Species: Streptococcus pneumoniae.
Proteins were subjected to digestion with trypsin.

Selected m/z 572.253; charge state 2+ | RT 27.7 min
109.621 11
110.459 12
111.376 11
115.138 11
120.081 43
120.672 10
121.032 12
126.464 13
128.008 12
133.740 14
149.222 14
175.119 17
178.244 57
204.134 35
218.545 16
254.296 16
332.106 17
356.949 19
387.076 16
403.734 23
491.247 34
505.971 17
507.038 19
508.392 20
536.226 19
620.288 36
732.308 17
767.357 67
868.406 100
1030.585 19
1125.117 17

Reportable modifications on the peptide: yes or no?
Yes. Reportable: oxidation on M3.

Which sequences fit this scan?
AGM[Oxidation]TFETADGK
Reliability: 99%

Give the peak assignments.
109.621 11 ?
110.459 12 ?
111.376 11 ?
115.138 11 ?
120.081 43 Imm-F
120.672 10 ?
121.032 12 ?
126.464 13 ?
128.008 12 ?
133.740 14 ?
149.222 14 ?
175.119 17 ?
178.244 57 ?
204.134 35 y2
218.545 16 ?
254.296 16 ?
332.106 17 ?
356.949 19 ?
387.076 16 ?
403.734 23 ?
491.247 34 y5
505.971 17 ?
507.038 19 ?
508.392 20 ?
536.226 19 ?
620.288 36 y6
732.308 17 ?
767.357 67 y7
868.406 100 y8
1030.585 19 ?
1125.117 17 ?